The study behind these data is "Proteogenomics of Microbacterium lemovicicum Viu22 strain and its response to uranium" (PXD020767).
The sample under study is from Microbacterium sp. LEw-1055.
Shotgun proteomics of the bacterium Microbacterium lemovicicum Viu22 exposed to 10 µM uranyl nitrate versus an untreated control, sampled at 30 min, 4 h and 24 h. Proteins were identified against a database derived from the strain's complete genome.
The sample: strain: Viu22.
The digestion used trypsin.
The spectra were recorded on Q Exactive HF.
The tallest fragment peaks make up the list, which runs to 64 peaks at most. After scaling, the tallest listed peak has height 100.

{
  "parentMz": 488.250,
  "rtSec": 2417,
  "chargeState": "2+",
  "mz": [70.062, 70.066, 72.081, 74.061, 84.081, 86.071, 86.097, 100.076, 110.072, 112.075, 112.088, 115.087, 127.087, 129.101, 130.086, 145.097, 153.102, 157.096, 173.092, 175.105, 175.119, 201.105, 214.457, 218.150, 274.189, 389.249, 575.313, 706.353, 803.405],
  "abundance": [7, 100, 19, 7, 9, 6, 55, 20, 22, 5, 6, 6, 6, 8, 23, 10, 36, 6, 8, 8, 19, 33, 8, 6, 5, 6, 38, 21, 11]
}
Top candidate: ATPMGEITR
Assignment confidence: 99%
Other contenders: none
Mods: none
Chemical formula: C40H70N12O14S
Calculated mass: 974.4855 Da
Share of listed intensity explained: 55%
Cleavages seen: 5 of 8
Order not shown by the fragments: A1-T2, G5-E6, I7-T8
Ion assignments: 175.12 = y1 | 389.25 = y3 | 575.31 = y5 | 706.35 = y6 | 803.41 = y7 | 173.09 = b2 | 145.10 = a2 | 70.07 = Imm-P | 74.06 = Imm-T | 86.10 = Imm-L/I | 112.09 = Imm-R-NH3